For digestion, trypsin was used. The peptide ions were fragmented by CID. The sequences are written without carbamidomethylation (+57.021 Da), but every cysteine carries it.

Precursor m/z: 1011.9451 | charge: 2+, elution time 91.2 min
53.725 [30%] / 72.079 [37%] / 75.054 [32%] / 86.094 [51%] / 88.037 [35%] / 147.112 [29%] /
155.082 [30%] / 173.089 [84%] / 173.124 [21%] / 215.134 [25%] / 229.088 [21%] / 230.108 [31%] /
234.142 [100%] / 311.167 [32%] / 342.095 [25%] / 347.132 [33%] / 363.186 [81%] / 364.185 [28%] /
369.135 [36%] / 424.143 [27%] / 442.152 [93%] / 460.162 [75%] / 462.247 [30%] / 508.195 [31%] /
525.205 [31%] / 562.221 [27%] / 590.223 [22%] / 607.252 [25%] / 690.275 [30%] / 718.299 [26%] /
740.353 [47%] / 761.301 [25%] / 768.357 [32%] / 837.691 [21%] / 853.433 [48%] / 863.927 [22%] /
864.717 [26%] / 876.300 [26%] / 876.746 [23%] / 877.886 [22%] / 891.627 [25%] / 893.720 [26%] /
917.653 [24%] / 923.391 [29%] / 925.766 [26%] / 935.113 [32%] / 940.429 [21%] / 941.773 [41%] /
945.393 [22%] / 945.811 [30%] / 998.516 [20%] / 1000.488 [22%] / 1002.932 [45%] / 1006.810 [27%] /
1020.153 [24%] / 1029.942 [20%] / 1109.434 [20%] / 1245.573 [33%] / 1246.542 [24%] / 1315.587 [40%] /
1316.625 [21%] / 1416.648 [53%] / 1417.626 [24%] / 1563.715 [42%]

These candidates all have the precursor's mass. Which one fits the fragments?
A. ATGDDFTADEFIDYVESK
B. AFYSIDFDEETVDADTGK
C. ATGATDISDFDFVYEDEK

Which one? A, ATGDDFTADEFIDYVESK.

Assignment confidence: 0.99
Annotation: [(147.112, "y1"), (234.142, "y2"), (363.186, "y3"), (462.247, "y4"), (740.353, "y6"), (853.433, "y7"), (1000.488, "y8"), (1315.587, "y11"), (1416.648, "y12"), (1563.715, "y13"), (173.089, "b2"), (230.108, "b3"), (460.162, "b5"), (155.082, "b2-H2O"), (442.152, "b5-H2O"), (690.275, "b7-H2O"), (761.301, "b8-H2O"), (1002.932, "prec-H2O^2+"), (72.079, "immonium V"), (86.094, "immonium L/I"), (88.037, "immonium D")]